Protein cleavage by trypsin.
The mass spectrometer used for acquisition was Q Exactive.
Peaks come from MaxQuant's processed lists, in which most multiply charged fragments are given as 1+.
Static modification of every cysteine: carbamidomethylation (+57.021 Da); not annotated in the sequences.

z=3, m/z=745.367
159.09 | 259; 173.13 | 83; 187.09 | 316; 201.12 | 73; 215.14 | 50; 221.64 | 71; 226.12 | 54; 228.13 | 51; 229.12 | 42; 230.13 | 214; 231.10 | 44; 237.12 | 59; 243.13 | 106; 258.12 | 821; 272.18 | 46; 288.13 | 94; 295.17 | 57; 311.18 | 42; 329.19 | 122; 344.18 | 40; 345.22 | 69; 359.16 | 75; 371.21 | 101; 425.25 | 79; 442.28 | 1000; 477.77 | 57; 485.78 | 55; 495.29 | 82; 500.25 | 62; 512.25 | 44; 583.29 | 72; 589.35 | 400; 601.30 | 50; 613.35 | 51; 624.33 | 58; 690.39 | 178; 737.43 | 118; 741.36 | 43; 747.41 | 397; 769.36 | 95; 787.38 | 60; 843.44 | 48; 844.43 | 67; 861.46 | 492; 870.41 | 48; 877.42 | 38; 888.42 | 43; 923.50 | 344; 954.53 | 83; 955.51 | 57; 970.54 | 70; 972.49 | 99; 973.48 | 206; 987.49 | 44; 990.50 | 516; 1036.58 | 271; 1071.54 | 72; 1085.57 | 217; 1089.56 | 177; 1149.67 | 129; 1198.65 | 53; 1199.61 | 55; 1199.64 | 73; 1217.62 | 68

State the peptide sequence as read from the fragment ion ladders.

The neutral mass calculated from the precursor m/z 745.367 and charge 3+ is 2233.079 Da.

y ladder as read from the C-terminus, with water plus a proton (19.018) as the base:
y 345.22: +326.20 = a gap that this step does not resolve
y 442.28: +97.06 = P
y 589.35: +147.07 = F
y 690.39: +101.04 = T
y 747.41: +57.02 = G
y 861.46: +114.05 = N
y 990.50: +129.04 = E
y 1089.56: +99.06 = V
y 1217.62: +128.06 = Q
Subtract the last y ion from the whole peptide (MH+): 1016.47 = a gap that this step does not resolve

Series: b; read from: N-terminus; start: a proton (1.007):
b2 258.12: +257.11 = a gap, perhaps A + W, or E + Q
b3 371.21: +113.09 = L/I
b4 500.25: +129.04 = E
b5 601.30: +101.05 = T
b6 787.38: +186.08 = W
b7 888.42: +101.04 = T

b 888.42 plus y 1217.62 differs from the neutral mass plus two protons by 129.05 = E

What the steps support is <gap 257.11>LETWTEQVENGTFP<gap 326.20>; they leave the rest open. L is written for L/I.

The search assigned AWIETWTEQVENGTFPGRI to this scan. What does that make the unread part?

257.11 = AW (calculated 257.116)
326.20 = GRI (calculated 326.207)
Calculated mass 2233.080 Da; observed 2233.079 Da.

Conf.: very high
What each peak is: 442.28 y4, 258.12 b2, 990.50 y9, 861.46 y8, 589.35 y5, 747.41 y7, 159.09 Imm-W, 230.13 a2, 973.48 y9-NH3, 690.39 y6, 1089.56 y10, 243.13 internal IE, 371.21 b3, 972.49 y9-H2O, 769.36 b6-H2O, 288.13 internal TW, 425.25 y4-NH3, 359.16 internal TEQ, 201.12 internal VE-CO, 583.29 b5-H2O, 221.64 y4^2, 345.22 y3, 1217.62 y11, 844.43 y8-NH3, 500.25 b4, 787.38 b6, 1199.61 y11-H2O, 228.13 internal QV, 215.14 internal IE-CO, 601.30 b5, 843.44 y8-H2O, 870.41 b7-H2O, 231.10 internal ET, 888.42 b7, 229.12 internal VE, 344.18 internal IET